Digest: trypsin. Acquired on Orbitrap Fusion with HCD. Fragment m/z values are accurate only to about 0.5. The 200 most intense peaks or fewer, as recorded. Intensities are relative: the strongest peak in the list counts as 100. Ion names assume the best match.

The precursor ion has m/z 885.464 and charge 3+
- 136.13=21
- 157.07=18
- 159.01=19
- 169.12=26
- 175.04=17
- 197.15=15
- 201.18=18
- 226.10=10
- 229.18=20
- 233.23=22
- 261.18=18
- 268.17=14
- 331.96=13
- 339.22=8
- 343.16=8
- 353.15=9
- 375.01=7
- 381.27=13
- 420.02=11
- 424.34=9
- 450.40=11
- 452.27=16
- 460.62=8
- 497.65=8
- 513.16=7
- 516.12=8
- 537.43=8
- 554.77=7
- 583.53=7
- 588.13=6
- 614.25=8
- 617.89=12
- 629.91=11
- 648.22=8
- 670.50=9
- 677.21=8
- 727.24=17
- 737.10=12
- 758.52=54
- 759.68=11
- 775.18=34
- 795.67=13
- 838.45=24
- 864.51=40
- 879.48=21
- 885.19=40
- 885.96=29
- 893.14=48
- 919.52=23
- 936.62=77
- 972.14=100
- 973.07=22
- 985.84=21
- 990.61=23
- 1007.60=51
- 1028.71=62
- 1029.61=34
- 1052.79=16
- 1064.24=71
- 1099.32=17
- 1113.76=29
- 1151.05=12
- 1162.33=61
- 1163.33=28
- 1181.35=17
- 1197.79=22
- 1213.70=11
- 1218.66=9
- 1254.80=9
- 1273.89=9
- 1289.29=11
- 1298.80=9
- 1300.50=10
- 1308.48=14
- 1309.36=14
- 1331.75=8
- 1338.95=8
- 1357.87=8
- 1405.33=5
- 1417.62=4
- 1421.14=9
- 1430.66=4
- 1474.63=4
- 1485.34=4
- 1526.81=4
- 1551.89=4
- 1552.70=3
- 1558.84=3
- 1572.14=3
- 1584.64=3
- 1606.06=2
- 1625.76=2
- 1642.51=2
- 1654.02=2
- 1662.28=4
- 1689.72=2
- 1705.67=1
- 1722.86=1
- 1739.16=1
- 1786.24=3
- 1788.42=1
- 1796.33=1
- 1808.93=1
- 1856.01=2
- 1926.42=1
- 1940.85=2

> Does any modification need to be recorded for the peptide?
The answer is no.

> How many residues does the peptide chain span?
It has 25 residues.

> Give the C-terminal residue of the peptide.
Arginine (R).

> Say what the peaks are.
972.14 y18^2+
936.62 y17^2+
1064.24 y20^2+
1028.71 y19^2+
1162.33 y22^2+
758.52 y13^2+
893.14 y16^2+
864.51 y15^2+
775.18 y22^3+
1113.76 y21^2+
838.45 y6
1197.79 y23^2+
233.23 a2
879.48 precursor-18^3+
136.13 immonium Y
261.18 b2
157.07 y1-18
175.04 y1
420.02 y6^2+

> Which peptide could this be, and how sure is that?
LFAPVALASGPDGSVYVGDFNFVRR (0.99)

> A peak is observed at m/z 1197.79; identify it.
Assignment for m/z 1197.79: y23^2+, i.e. the last 23 residues (APVALASGPDGSVYVGDFNFVRR), charge 2+.

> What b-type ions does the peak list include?
b2.

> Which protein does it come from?
Teneurin-1 (Tenm1, Q9WTS4), residues 1193 to 1217.

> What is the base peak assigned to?
The peak at m/z 972.14 comes from y18^2+, that is, the last 18 residues (ASGPDGSVYVGDFNFVRR), charge 2+.